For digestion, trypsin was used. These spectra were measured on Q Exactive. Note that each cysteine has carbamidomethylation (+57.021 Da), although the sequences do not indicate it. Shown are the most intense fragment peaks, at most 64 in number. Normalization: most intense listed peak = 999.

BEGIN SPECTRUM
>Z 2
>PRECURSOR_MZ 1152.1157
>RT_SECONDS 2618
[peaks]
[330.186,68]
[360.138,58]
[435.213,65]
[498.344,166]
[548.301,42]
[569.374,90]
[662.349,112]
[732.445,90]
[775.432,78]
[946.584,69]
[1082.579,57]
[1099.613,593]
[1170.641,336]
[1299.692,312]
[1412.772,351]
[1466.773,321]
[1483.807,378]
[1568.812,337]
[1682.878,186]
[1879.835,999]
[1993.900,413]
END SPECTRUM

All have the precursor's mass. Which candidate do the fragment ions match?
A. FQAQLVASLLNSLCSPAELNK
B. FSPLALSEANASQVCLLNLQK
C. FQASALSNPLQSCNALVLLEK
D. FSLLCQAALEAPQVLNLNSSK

Answer: D (FSLLCQAALEAPQVLNLNSSK). The matched b and y ions number 0 for A, 0 for B, 0 for C and 10 for D.

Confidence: very strong, 99%
Fragment ions: 1099.61 [y10], 1483.81 [y14], 1412.77 [y13], 1170.64 [y11], 1466.77 [y14-NH3], 1299.69 [y12], 1682.88 [y16], 662.35 [y6], 775.43 [y7], 330.19 [b3-H2O], 435.21 [y4], 1082.58 [y10-NH3], 548.30 [y5]